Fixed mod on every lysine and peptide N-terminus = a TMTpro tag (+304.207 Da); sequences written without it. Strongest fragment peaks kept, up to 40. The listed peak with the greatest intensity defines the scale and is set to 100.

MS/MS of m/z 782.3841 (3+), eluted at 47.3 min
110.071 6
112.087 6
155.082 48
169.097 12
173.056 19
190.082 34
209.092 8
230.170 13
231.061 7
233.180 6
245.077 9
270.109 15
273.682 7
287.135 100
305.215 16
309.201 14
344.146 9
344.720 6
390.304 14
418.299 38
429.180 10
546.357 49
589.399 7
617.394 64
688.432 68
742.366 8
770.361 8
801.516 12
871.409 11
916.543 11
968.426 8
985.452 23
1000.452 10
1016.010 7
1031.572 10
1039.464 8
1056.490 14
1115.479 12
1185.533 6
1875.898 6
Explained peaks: 190.082 y2 +GN, 287.135 y3 +P, 871.409 y8, 985.452 y10 +GG, 1056.490 y11 +A, 1185.533 y12 +E, 418.299 b1 +L, 546.357 b2 +Q, 617.394 b3 +A, 688.432 b4 +A, 801.516 b5 +L, 916.543 b6 +D, 1031.572 b7 +D, 173.056 y2-NH3, 270.109 y3-NH3, 968.426 y10-NH3, 1039.464 y11-NH3, 390.304 a1, 589.399 a3, 155.082 int(PG), 169.097 int(PA), 231.061 int(DD), 245.077 int(DE), 344.146 int(LDD), 429.180 int(PAME), 112.087 imm. R-NH3, 305.215 whole tag
Peptide call: LQAALDDEEAGGRPAMEPGN
Assignment confidence: 0.99
PTMs: only the fixed ones
Calculated mass: 2344.1290 Da
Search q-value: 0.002
Protein match: Heterogeneous nuclear ribonucleoprotein U (HNRNPU, Q00839)
Protein positions: 38-57
Species: Homo sapiens
Residues the ladder does not order: R13-E17, G19-N20

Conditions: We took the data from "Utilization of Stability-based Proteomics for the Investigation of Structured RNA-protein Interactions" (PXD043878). The biological source of the sample is Homo sapiens. Sample details: strain: LNCaP; material: nuclear lysate. The proteins underwent trypsin digestion. Instrument used: Orbitrap Exploris 480. Fragmentation used: HCD.